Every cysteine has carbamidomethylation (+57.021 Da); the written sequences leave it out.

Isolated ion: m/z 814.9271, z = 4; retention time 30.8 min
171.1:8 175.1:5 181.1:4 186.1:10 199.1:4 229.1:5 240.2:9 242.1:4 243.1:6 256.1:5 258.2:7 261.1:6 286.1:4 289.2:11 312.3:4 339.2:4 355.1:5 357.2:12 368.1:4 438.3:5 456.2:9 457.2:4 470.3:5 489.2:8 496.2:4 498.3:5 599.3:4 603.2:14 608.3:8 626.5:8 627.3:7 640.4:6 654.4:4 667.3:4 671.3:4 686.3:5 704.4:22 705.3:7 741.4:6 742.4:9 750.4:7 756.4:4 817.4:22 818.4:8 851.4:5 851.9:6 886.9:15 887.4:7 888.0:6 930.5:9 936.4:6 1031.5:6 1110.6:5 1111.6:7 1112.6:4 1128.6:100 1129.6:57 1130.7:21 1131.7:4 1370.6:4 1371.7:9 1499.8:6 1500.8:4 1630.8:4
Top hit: EKVVGIDLGTTNSAVAAMEGGKPTIITNAEGGR
Confidence: confident, 99%
Other contenders: nothing close
Bond coverage: 17 of 32
Fragment ions: y1 at 175.1, y3 at 289.2, y5 at 489.2, y6 at 603.2, y7 at 704.4, y8 at 817.4, y9 at 930.5, y10 at 1031.5, y11 at 1128.6, y15 at 1499.8, y15++ at 750.4, y16 at 1630.8, y17++ at 851.4, y18++ at 886.9, b2 at 258.2, b3 at 357.2, b6 at 626.5, b7 at 741.4, y7-H2O at 686.3, y11-H2O at 1110.6, y11-NH3 at 1111.6, b2-H2O at 240.2, b3-H2O at 339.2, b4-H2O at 438.3, b6-H2O at 608.3, b9++ or b4 at 456.2, y7 isotope at 705.3, y8 isotope at 818.4, y11-NH3 isotope at 1112.6, y11 isotope at 1129.6, y15 isotope at 1500.8

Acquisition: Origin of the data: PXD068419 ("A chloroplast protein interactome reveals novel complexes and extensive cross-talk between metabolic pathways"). The sample originates from Chlamydomonas reinhardtii. Affinity purification-mass spectrometry of Venus-3xFLAG-tagged chloroplast proteins in Chlamydomonas reinhardtii was used to map chloroplast protein-protein interactions. Each tagged bait line was purified twice from independently grown cultures, and co-purifying proteins were identified by LC-MS/MS. Sample details: material: cells; genotype: expressing Venus-3xFLAG-tagged chloroplast protein; treatment: anti-FLAG affinity purification; medium: TP medium, air bubbling, 150 umol photons m-2 s-1 light; extract: FLAG pull-down eluate, in-gel tryptic digest. Digestion protease: trypsin. Measured on Orbitrap Fusion Lumos. Expect fragment mass errors of up to 0.5 m/z.